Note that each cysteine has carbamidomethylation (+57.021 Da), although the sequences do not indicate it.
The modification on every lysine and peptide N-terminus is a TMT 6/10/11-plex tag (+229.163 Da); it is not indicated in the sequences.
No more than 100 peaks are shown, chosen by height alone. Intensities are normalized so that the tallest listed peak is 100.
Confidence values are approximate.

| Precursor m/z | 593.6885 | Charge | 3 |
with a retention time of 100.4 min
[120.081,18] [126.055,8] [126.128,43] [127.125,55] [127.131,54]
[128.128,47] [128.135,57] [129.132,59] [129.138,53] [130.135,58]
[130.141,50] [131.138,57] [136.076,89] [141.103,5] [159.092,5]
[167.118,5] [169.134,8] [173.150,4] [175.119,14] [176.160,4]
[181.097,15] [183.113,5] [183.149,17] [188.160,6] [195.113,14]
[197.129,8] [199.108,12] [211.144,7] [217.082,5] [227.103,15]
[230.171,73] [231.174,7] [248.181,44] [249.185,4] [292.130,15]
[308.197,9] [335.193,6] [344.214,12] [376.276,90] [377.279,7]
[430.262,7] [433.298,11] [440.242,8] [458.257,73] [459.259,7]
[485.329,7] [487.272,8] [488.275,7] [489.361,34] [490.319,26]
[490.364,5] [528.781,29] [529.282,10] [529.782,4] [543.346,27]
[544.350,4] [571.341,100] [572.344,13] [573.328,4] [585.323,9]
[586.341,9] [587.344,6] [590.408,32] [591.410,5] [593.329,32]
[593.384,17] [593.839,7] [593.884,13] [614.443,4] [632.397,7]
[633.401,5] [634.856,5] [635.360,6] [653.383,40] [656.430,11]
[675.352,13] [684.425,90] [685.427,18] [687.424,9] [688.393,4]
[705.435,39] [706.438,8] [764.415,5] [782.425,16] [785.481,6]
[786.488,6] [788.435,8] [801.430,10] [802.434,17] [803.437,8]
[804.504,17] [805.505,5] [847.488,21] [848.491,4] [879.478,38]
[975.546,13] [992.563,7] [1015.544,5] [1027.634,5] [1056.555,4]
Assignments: 571.341 b3, 376.276 y1, 684.425 b4, 136.076 imm(Y), 230.171 cleaved tag, 458.257 b2, 129.132 reporter ion, 130.135 reporter ion, 131.138 reporter ion, 128.135 reporter ion, 127.125 reporter ion, 127.131 reporter ion, 129.138 reporter ion, 130.141 reporter ion, 128.128 reporter ion, 126.128 reporter ion, 705.435 y4, 489.361 y2, 590.408 y3, 543.346 a3, 847.488 b5, 685.427 b4 iso1, 804.504 y5, 292.130 internal YQ, 975.546 b6, 572.344 b3 iso1, 344.214 b1, 656.430 a4, 687.424 y4-18, 706.438 y4 iso1, 440.242 b2-18, 459.259 b2 iso1, 377.279 y1 iso1, 231.174 cleaved tag iso1, 430.262 a2, 786.488 y5-18, 591.410 y3 iso1, 490.364 y2 iso1, 805.505 y5 iso1, 217.082 internal DT, 848.491 b5 iso1, 544.350 a3 iso1
Interpretation: NNLIYQVDTLK
Estimated probability: 99%
Molecular formula: C75[13C]8H137N17[15N]2O23; Calculated mass: 1778.0344 Da; Error: +5.2 ppm; Backbone bonds with an ion: 10 of 10; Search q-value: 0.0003; Source protein: Leucine-rich repeat flightless-interacting protein 2 (Lrrfip2, Q91WK0); Location: 153-163; Organism: Mus musculus; Neutral mass: 1778.044 Da; Order not shown by the fragments: none

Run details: The sample analysed here came from Mus musculus. Experimental condition: material: spinal cord, Triton X-100 insoluble fraction; extract: 0.5% Triton X-100 insoluble fraction. The protease used was trypsin. What were the spectra measured on? Orbitrap Fusion Lumos.